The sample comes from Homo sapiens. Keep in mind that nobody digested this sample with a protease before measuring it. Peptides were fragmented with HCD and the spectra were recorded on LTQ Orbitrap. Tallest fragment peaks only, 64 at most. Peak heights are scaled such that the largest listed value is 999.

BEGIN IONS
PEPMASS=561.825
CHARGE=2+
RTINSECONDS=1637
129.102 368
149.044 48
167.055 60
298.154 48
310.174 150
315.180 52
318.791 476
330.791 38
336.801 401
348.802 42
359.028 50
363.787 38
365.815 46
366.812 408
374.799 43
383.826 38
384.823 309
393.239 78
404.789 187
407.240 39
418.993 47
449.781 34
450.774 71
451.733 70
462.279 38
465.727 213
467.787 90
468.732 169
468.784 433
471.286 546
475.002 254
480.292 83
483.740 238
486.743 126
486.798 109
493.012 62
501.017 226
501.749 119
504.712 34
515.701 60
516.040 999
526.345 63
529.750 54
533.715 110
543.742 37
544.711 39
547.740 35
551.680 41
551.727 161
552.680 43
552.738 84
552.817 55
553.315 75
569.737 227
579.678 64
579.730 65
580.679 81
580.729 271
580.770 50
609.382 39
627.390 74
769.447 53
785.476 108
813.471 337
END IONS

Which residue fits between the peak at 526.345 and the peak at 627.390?
Here the gap is 101.045, a match for threonine (T) with its residue mass of 101.048.

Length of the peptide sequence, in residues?
The peptide is 9 residues long.

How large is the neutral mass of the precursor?
1121.635 Da, from (m/z − 1.00728) × 2.

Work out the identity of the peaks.
ion	m/z
y2 +KY	310.174
b5	526.345
b6 +T	627.390
b7 +W	813.471
b7^2	407.240
b8^2 +K	471.286
b6-18	609.382
b8-18^2	462.279
a7	785.476
prec-18^2	552.817
prec-17^2	553.315

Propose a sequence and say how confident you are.
GRKALTWKY 85%